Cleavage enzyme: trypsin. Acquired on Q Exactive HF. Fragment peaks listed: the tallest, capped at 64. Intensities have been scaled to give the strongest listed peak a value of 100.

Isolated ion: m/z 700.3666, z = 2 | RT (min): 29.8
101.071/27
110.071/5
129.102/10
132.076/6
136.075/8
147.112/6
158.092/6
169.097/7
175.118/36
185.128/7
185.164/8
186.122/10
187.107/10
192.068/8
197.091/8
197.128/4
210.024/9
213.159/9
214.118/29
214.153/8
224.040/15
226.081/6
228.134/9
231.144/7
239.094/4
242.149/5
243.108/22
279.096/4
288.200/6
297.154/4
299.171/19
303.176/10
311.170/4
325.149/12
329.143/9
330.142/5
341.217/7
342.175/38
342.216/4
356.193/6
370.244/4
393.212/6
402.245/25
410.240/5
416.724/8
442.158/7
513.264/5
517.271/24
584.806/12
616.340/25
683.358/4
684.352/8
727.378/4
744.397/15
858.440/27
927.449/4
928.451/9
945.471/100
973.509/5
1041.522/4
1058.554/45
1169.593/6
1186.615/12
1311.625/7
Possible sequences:
* VNQLSNQVDNLR (confidence 0.99)
Mods: none
Calculated mass: 1398.7215 Da
Cleavages seen: 10 of 11
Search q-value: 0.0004
Precursor neutral mass: 1398.719 Da
Stretches of unproven order: V1-N2
What each peak is: 101.071 is imm(Q), 158.092 is y1-NH3, 175.118 is y1, 186.122 is a2, 197.091 is b2-NH3, 214.118 is b2, 214.153 is QL-CO internal, 228.134 is QV internal, 242.149 is QL internal, 243.108 is NQ internal, 288.200 is y2, 325.149 is b3-NH3, 329.143 is VDN internal, 330.142 is SNQ internal, 342.175 is b3, 356.193 is NQL internal, 402.245 is y3, 517.271 is y4, 584.806 is y10-H2O(2+), 616.340 is y5, 744.397 is y6, 858.440 is y7, 928.451 is y8-NH3, 945.471 is y8, 1041.522 is y9-NH3, 1058.554 is y9, 1169.593 is y10-NH3, 1186.615 is y10